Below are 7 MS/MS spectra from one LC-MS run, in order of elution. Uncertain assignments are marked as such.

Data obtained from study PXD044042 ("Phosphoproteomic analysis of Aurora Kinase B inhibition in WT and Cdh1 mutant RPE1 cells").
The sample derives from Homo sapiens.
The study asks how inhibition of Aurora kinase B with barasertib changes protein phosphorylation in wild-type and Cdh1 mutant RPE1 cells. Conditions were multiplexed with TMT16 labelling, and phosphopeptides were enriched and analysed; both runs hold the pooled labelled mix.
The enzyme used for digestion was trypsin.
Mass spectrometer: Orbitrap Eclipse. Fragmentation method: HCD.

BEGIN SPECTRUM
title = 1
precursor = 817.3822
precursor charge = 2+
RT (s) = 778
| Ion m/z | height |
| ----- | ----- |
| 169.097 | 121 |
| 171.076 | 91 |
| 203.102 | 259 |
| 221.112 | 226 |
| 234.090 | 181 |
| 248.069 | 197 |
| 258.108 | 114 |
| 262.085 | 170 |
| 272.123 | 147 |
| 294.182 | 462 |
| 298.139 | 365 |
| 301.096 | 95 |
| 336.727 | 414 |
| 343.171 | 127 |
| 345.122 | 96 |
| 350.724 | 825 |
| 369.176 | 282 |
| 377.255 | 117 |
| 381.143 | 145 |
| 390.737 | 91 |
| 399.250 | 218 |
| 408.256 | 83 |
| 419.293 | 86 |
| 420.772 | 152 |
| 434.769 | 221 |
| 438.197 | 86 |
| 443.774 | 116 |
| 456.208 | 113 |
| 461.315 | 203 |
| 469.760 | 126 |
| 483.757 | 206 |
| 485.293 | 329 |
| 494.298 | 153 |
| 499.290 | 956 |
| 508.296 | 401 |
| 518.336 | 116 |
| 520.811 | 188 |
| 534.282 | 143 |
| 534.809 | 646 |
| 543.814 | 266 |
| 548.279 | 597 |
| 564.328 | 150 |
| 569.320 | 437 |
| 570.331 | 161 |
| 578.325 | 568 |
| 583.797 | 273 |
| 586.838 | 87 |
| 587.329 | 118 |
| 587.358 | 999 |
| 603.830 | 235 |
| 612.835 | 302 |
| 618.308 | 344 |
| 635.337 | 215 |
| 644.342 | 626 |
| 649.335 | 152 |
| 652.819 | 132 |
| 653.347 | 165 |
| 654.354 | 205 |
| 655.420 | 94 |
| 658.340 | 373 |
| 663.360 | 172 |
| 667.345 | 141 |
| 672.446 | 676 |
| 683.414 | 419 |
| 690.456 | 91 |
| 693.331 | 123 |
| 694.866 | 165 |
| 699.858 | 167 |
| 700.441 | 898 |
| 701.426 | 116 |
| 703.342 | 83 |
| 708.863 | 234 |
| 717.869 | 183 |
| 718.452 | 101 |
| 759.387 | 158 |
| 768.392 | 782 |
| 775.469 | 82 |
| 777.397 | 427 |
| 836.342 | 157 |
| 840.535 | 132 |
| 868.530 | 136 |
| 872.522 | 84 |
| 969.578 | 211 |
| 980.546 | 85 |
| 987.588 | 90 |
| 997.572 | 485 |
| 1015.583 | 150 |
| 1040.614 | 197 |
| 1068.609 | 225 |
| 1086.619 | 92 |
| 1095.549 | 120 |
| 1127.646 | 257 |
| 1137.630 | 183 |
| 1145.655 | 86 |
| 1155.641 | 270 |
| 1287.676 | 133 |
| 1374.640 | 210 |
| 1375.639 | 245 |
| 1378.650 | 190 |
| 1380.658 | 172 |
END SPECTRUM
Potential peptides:
1) [+304.2071]-RGS[+79.9663]LPAEASC[+57.0215]TT [very strong, 99%]
Modifications: a TMTpro tag on the N-terminus, phosphorylation on S3 and carbamidomethylation on C10
Order taken from the database: S3-L4, P5-A6
Annotation:
587.358 → b3-H3PO4
499.290 → b7-H3PO4(2+)
700.441 → b4-H3PO4
768.392 → prec-H3PO4(2+)
534.809 → b8-H3PO4(2+)
548.279 → b7(2+)
578.325 → b9-H3PO4(2+)
997.572 → b7-H3PO4
658.340 → b10-H3PO4(2+)
298.139 → internal PAE
618.308 → b9-H2O(2+)
369.176 → internal PAEA
583.797 → b8(2+)
1155.641 → b9-H3PO4
203.102 → y2-H2O
708.863 → b11-H3PO4(2+)
221.112 → y2
1068.609 → b8-H3PO4
434.769 → b6-H3PO4(2+)
483.757 → b6(2+)
461.315 → b1
836.342 → y8
272.123 → internal AEA
381.143 → y3
868.530 → b6-H3PO4
1095.549 → b7
518.336 → b2
456.208 → internal PAEAS

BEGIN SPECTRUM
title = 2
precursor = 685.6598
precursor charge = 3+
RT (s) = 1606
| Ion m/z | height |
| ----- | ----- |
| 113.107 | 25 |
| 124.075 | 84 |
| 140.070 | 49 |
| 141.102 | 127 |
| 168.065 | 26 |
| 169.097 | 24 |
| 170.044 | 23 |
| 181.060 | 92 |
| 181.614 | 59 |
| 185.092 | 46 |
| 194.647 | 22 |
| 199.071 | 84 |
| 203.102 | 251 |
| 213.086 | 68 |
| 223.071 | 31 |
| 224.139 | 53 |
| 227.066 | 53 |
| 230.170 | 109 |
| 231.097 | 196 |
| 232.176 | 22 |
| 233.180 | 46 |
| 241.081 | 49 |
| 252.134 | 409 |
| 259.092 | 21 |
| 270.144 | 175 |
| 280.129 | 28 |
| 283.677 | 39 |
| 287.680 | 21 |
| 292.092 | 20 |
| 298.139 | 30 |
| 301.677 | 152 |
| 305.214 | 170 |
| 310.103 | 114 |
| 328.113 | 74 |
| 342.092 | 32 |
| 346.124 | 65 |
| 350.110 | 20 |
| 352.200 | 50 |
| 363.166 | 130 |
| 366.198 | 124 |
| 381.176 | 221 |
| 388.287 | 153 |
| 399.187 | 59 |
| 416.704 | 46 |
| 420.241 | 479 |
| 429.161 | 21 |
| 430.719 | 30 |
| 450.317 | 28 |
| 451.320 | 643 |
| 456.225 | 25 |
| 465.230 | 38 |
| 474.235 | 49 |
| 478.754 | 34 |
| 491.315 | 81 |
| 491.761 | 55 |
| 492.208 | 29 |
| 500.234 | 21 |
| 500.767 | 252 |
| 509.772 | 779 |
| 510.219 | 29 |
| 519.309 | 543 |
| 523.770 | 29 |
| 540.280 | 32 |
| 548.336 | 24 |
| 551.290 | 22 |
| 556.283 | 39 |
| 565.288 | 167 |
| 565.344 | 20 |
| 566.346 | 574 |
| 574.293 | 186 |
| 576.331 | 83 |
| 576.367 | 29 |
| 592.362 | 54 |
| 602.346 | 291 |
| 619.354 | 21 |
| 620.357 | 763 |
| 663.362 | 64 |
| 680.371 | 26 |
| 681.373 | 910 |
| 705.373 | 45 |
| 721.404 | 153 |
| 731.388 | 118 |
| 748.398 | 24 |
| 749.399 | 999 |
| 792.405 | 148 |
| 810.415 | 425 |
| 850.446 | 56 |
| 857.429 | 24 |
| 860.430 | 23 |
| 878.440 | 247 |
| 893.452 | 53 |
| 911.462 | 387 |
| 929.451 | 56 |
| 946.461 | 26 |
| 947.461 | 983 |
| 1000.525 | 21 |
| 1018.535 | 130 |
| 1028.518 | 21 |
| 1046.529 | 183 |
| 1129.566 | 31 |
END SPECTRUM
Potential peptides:
1) [+304.2071]-DVTEES[+79.9663]VTEDDK[+304.2071] [very strong, 99%]
Modifications: a TMTpro tag on the N-terminus, phosphorylation on S6 and a TMTpro tag on K12
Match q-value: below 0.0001
Order taken from the database: S6-V7
Annotation:
749.399 → b4
947.461 → b6-H3PO4
681.373 → y3
620.357 → b3
451.320 → y1
566.346 → y2
519.309 → b2
420.241 → b1
810.415 → y4
911.462 → y5
602.346 → b3-H2O
203.102 → internal TE-CO
878.440 → b5
231.097 → internal TE
1046.529 → b7-H3PO4
305.214 → whole tag
721.404 → a4
792.405 → y4-H2O
731.388 → b4-H2O
491.315 → a2
328.113 → internal TED-H2O
213.086 → internal TE-H2O
346.124 → internal TED
663.362 → y3-H2O
850.446 → a5
592.362 → a3
893.452 → y5-H2O
241.081 → internal EE-H2O
283.677 → y2(2+)
540.280 → y7-H3PO4(2+)
548.336 → y2-H2O
860.430 → b5-H2O
259.092 → internal EE

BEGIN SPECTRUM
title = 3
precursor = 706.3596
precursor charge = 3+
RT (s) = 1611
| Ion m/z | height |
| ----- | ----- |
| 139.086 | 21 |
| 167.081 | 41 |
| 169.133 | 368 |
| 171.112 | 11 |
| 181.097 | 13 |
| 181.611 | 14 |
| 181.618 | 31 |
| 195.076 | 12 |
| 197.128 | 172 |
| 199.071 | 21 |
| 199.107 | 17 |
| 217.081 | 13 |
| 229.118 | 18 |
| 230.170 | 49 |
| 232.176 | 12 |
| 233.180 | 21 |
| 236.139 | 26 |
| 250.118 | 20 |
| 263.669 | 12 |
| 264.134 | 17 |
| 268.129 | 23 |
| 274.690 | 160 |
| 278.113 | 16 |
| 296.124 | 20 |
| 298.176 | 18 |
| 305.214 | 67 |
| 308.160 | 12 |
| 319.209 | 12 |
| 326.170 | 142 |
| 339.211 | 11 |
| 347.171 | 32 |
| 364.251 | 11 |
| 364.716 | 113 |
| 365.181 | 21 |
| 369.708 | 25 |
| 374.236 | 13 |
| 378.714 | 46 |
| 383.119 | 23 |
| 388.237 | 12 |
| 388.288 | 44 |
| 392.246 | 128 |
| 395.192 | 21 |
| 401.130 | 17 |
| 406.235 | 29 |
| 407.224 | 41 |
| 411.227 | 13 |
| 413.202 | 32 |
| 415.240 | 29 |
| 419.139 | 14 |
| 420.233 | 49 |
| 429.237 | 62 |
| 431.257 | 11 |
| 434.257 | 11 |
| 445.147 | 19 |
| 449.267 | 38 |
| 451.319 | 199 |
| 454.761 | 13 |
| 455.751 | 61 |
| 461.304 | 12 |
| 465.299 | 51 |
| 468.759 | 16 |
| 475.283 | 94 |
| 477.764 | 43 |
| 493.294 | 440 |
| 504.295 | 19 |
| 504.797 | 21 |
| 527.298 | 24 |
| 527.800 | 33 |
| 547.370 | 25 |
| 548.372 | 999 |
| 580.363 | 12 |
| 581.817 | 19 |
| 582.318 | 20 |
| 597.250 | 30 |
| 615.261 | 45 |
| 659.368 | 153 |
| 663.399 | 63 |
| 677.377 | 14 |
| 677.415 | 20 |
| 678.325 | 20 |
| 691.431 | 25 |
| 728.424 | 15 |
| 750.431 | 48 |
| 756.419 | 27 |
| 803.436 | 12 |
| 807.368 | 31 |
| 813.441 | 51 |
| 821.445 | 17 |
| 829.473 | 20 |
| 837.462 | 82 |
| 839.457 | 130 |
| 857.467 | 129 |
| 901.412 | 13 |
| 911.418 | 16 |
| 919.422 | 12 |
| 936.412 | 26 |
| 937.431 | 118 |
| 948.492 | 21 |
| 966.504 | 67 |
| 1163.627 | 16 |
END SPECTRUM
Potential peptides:
1) [+304.2071]-STPS[+79.9663]PTPVESSDPK[+304.2071] [strong, 90%]
2) [+304.2071]-STPSPT[+79.9663]PVESSDPK[+304.2071] [very weak, 10%]
Localization is not certain.
Modifications: a TMTpro tag on the N-terminus, phosphorylation on S4 and a TMTpro tag on K14
Order taken from the database: P3-T6, P7-V8
Annotation (first sequence):
548.372 → y2
493.294 → b2
169.133 → internal PV-CO
451.319 → y1
197.128 → internal PV
274.690 → y2(2+)
659.368 → b4-H3PO4
326.170 → internal PVE
857.467 → b6-H3PO4
392.246 → b1
937.431 → b6-H2O
475.283 → b2-H2O
837.462 → y5
305.214 → whole tag
966.504 → y6
663.399 → y3
465.299 → a2
750.431 → y4
615.261 → internal PVESSD
413.202 → internal PVES
756.419 → b5-H3PO4
199.071 → internal ES-H2O
948.492 → y6-H2O
582.318 → y8(2+) M+1
581.817 → y8(2+)
298.176 → internal TPV
229.118 → internal VE
199.107 → internal TP
419.139 → internal ESSD
217.081 → internal ES
181.097 → internal TP-H2O
308.160 → internal PVE-H2O
171.112 → internal TP-CO
364.251 → a1

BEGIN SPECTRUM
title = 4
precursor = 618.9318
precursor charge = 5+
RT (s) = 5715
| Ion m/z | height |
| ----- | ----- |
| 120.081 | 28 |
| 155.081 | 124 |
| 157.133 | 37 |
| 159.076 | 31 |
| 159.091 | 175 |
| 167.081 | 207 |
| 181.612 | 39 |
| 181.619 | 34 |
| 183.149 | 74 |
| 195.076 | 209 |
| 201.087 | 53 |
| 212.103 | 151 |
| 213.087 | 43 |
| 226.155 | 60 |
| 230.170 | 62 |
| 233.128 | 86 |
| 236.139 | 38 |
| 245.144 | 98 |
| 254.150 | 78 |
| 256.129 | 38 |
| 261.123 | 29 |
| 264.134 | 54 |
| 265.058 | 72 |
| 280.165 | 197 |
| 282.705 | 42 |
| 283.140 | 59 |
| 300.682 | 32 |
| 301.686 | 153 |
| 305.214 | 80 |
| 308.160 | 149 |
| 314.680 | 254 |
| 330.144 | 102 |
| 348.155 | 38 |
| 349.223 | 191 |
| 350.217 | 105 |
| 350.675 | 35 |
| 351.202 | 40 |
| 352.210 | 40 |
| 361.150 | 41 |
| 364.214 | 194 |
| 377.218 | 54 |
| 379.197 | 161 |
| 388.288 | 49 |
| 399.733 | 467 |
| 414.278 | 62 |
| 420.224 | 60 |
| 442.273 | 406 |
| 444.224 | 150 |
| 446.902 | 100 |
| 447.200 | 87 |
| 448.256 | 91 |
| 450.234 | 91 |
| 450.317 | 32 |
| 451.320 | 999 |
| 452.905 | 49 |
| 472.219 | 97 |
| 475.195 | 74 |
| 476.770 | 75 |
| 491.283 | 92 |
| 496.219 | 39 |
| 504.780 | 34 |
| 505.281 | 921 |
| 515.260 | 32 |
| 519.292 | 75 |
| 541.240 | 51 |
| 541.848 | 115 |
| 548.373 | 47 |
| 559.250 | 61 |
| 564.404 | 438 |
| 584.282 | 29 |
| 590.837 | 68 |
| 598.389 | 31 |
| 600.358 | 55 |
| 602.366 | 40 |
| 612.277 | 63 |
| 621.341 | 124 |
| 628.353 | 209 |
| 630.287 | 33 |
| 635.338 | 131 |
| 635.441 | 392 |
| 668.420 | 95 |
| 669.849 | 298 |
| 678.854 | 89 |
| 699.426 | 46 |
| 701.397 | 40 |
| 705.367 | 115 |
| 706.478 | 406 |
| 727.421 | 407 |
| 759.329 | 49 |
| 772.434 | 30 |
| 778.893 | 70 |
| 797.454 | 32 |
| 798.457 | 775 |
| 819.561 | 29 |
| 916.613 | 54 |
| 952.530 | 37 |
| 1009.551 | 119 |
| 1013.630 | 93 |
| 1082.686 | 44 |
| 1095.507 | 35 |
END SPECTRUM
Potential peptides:
1) [+304.2071]-HWVAPGGPYSAETPGVPS[+79.9663]PIAALK[+304.2071] [very strong, 99%]
Modifications: a TMTpro tag on the N-terminus, phosphorylation on S18 and a TMTpro tag on K24
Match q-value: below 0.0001
Order taken from the database: P8-Y9, A11-E12, T13-V16, P17-S18
Annotation:
451.320 → y1
505.281 → b7(2+)
798.457 → b4
399.733 → b4(2+)
564.404 → y2
727.421 → b3
706.478 → y4
442.273 → b1
635.441 → y3
669.849 → b10-H2O(2+)
314.680 → b2(2+)
628.353 → b2
364.214 → b3(2+)
159.091 → immonium W
212.103 → internal PGG
635.338 → b9(2+)
155.081 → internal PG
1009.551 → b7
541.848 → y8-H3PO4(2+)
705.367 → b11-H2O(2+)
330.144 → internal PYS-H2O
472.219 → internal PGGPY
668.420 → y11-H3PO4(2+)
448.256 → b5(2+)
678.854 → b10(2+)
233.128 → internal PY-CO
305.214 → whole tag
254.150 → internal PGV
476.770 → b6(2+)
475.195 → internal PS[+79.9663]PI
265.058 → internal PS[+79.9663]
778.893 → b12(2+)
590.837 → y8(2+)
414.278 → a1
559.250 → internal PGGPYS
283.140 → internal APGG
600.358 → a2
916.613 → y6
201.087 → internal AE
699.426 → a3
1082.686 → y8-H3PO4
282.705 → y2(2+)
351.202 → internal PGVP
256.129 → internal TPG
348.155 → internal PYS
952.530 → b6
159.076 → internal SA
261.123 → internal PY
819.561 → y5

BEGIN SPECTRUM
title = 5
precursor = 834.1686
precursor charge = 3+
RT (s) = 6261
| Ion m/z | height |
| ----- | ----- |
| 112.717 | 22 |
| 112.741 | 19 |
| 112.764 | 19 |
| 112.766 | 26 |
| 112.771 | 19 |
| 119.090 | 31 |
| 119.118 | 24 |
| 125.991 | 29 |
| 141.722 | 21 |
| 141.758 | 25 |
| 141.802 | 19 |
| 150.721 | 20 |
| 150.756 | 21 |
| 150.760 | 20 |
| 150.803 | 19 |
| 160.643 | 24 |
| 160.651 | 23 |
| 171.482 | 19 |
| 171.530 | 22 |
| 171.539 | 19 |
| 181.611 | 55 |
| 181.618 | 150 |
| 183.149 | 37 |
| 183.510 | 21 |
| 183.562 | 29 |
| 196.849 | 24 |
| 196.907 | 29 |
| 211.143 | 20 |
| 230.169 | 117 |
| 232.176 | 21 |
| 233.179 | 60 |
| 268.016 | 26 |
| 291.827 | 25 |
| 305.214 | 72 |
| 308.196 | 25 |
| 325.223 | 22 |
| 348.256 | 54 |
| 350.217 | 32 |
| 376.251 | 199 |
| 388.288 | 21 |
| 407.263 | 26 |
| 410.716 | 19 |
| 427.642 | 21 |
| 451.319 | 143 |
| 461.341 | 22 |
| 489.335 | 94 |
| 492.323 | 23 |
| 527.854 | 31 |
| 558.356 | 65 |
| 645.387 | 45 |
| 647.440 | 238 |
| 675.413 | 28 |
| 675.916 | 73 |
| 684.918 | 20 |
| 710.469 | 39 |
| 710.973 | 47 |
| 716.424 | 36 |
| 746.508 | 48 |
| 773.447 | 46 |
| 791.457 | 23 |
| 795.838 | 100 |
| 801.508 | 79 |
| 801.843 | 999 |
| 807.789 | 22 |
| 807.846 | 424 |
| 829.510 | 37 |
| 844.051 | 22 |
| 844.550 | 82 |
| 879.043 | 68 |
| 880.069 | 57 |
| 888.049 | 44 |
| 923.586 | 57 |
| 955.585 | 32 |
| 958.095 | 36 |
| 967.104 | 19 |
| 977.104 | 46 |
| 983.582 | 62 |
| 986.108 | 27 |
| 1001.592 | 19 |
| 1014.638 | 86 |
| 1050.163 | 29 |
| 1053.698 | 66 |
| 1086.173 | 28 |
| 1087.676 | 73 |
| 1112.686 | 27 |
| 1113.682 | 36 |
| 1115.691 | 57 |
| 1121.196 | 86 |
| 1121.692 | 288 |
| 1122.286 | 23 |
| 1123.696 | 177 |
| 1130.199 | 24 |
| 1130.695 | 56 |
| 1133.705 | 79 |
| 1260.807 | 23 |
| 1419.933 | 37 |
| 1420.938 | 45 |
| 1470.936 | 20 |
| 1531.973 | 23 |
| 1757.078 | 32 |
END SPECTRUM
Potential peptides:
1) [+304.2071]-ALS[+79.9663]SAGPIPIRPPIVPVK[+304.2071] [moderate, 80%]
2) [+304.2071]-ALSS[+79.9663]AGPIPIRPPIVPVK[+304.2071] [very weak, 20%]
Localization is not certain.
Annotation (first sequence):
647.440 → y3
376.251 → b1
451.319 → y1
489.335 → b2
801.508 → prec-H3PO4(3+)
305.214 → whole tag
1053.698 → y7
558.356 → b3-H3PO4
983.582 → b8-H3PO4
348.256 → a1
746.508 → y4
710.973 → y10(2+) M+1
773.447 → b6-H3PO4
1420.938 → y10 M+1
645.387 → b4-H3PO4
710.469 → y10(2+)
1419.933 → y10
716.424 → b5-H3PO4
675.413 → b11-H3PO4(2+)
407.263 → internal PPIV
308.196 → internal PIP
844.051 → y13(2+)
461.341 → a2

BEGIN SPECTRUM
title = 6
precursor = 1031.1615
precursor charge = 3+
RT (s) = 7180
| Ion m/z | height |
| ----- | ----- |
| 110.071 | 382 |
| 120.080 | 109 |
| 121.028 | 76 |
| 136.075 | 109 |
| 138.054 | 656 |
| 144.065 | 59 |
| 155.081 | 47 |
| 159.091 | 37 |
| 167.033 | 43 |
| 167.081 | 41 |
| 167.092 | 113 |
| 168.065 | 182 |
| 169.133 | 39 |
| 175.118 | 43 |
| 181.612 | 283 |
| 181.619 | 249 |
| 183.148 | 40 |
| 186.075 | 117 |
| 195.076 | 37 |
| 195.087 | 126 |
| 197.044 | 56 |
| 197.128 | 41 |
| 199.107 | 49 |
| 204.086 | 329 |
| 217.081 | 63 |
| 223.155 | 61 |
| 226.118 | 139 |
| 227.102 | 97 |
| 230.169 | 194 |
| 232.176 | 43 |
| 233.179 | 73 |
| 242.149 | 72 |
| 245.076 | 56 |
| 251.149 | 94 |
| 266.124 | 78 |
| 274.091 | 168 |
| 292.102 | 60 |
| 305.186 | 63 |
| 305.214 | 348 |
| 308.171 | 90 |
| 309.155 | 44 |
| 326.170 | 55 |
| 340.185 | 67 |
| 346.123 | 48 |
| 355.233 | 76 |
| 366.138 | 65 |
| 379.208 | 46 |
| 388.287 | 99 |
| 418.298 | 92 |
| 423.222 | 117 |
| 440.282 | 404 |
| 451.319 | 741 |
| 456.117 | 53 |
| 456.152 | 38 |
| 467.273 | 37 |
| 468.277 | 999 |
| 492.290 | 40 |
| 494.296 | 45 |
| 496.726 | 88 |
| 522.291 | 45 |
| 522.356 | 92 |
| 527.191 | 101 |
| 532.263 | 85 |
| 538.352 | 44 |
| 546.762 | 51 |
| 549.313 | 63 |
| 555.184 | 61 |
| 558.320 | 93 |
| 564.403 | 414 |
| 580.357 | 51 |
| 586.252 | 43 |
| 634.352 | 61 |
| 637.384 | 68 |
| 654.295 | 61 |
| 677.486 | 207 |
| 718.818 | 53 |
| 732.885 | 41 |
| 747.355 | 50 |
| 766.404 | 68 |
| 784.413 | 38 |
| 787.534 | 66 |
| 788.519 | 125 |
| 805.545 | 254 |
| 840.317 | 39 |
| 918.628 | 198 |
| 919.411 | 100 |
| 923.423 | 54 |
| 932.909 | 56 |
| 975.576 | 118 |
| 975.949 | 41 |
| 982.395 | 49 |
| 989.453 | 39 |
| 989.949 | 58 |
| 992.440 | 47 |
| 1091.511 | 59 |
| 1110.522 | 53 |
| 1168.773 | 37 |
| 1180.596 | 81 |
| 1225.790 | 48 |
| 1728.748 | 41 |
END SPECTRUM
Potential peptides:
1) [+304.2071]-YPS[+79.9663]C[+57.0215]ES[+79.9663]VTDEYAGHLIQILK[+304.2071] [weak, 50%]
2) [+304.2071]-YPS[+79.9663]C[+57.0215]ESVTDEY[+79.9663]AGHLIQILK[+304.2071] [very weak, 20%]
3) [+304.2071]-YPS[+79.9663]C[+57.0215]ESVT[+79.9663]DEYAGHLIQILK[+304.2071] [very weak, 20%]
Localization is not certain.
Annotation (first sequence):
468.277 → b1
451.319 → y1
564.403 → y2
440.282 → a1
110.071 → immonium H
305.214 → whole tag
805.545 → y4
677.486 → y3
918.628 → y5
788.519 → y4-NH3
136.075 → immonium Y
308.171 → internal GHL
266.124 → internal AGH
355.233 → internal LIQ
787.534 → y4-H2O
634.352 → b3-H3PO4
923.423 → b5-H3PO4
1225.790 → y8
346.123 → internal TDE
379.208 → internal AGHL
492.290 → internal HLIQ
1168.773 → y7

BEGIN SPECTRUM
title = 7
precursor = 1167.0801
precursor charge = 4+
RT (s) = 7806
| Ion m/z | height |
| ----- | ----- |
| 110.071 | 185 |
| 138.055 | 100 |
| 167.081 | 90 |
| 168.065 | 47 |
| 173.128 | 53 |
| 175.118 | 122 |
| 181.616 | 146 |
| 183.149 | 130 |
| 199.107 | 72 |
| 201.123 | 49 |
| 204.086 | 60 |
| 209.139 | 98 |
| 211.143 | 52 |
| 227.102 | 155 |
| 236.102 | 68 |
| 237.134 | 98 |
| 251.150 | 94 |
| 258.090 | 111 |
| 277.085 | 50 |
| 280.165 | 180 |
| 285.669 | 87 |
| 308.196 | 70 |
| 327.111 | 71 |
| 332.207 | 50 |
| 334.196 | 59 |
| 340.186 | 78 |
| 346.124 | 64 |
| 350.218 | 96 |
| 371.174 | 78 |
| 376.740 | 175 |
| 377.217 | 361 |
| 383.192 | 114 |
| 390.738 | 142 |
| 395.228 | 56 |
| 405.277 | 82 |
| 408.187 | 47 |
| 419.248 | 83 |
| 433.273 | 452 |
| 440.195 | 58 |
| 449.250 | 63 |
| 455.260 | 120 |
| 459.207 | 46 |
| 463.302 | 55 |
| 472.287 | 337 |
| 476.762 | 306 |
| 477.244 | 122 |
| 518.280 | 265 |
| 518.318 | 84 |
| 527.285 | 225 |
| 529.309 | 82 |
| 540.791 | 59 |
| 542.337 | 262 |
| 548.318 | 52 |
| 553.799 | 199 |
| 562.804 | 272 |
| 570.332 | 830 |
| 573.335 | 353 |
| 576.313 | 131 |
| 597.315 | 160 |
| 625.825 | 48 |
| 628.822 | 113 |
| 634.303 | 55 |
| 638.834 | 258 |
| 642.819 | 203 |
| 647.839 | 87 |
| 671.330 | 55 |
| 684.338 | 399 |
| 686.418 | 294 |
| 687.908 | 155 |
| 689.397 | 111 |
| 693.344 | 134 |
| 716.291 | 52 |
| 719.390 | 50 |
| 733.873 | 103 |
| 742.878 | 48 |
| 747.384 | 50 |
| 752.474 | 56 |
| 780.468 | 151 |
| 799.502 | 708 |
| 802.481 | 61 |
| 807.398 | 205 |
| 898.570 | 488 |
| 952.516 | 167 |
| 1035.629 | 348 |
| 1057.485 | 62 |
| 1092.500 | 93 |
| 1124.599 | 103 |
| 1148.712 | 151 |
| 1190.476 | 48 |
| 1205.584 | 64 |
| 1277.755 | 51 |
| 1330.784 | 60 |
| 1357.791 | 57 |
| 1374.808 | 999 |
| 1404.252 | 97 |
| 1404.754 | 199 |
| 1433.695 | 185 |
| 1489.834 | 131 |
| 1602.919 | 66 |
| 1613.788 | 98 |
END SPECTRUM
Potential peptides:
1) [+304.2071]-QHPLGDTAC[+57.0215]TVEM[+15.9949]PPLS[+79.9663]PC[+57.0215]LSEELLDPELHVLITPSLR [moderate, 80%]
2) [+304.2071]-QHPLGDTAC[+57.0215]TVEM[+15.9949]PPLSPC[+57.0215]LS[+79.9663]EELLDPELHVLITPSLR [very weak, 20%]
Localization is not certain.
Annotation (first sequence):
1374.808 → y12
570.332 → b2
799.502 → y7
898.570 → y8
433.273 → b1
684.338 → b10-H2O(2+)
573.335 → y5
1035.629 → y9
472.287 → y4
476.762 → b6(2+)
686.418 → y6
562.804 → b8(2+)
518.280 → b7-H2O(2+)
542.337 → a2
527.285 → b7(2+)
807.398 → b12(2+)
642.819 → b9(2+)
553.799 → b8-H2O(2+)
1404.754 → y25-H3PO4(2+) M+1
110.071 → immonium H
952.516 → b6
227.102 → internal PE
687.908 → y12(2+)
780.468 → b4
1148.712 → y10
390.738 → b4(2+)
693.344 → b10(2+)
1489.834 → y13
576.313 → internal PELHV
183.149 → internal PL-CO
477.244 → internal PELH
175.118 → y1
455.260 → y4-NH3
383.192 → internal PLGD
689.397 → internal PELHVL
258.090 → internal PC[+57.0215]
733.873 → b11-H2O(2+)
1124.599 → b8
1613.788 → b12
209.139 → internal HV-CO
237.134 → internal HV
1404.252 → y25-H3PO4(2+)
350.218 → internal LHV
251.150 → internal LH
285.669 → b2(2+)
518.318 → y9(2+)
419.248 → b5(2+)
405.277 → a1
340.186 → internal PEL
371.174 → internal PC[+57.0215]L
199.107 → internal TP
308.196 → internal PPL
1602.919 → y14
346.124 → internal SEE
334.196 → b3(2+)
1357.791 → y12-NH3
752.474 → a4
634.303 → b9-NH3(2+)
463.302 → internal LHVL
173.128 → internal TV-CO
716.291 → internal PC[+57.0215]LSEE
211.143 → internal PL
1277.755 → y11
277.085 → internal EM[+15.9949]
201.123 → internal TV
742.878 → b11(2+)
459.207 → internal LSEE